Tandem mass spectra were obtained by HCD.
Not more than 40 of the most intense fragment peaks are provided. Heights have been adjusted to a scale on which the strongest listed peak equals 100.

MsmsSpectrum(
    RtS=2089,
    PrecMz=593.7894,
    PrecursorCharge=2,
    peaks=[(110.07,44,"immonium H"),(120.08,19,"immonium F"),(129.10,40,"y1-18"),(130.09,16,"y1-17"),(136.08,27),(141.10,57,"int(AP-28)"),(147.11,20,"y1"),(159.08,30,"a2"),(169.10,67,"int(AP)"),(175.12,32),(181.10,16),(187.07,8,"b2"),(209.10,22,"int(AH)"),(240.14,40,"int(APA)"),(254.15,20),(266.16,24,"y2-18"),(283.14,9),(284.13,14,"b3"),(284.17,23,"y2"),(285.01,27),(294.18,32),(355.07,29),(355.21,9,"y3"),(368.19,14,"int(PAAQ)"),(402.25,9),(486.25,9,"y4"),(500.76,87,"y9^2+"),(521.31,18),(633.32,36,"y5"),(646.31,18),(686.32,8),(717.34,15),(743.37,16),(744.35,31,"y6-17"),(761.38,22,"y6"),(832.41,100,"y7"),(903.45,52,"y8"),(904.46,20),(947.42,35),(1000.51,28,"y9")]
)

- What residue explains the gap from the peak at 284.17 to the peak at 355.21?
  The step is 71.04; alanine (A) has residue mass 71.04 and matches it.

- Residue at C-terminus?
  Lysine, symbol K.

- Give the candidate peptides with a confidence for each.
  #1 DAPAAQFMAHK (99%)

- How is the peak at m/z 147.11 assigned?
  Assignment for m/z 147.11: y1, i.e. the last residue (K), charge 1+.

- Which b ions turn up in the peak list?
  b2 and b3.

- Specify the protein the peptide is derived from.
  Kelch-like ECH-associated protein 1 (KEAP1, Q14145), residues 87 to 97.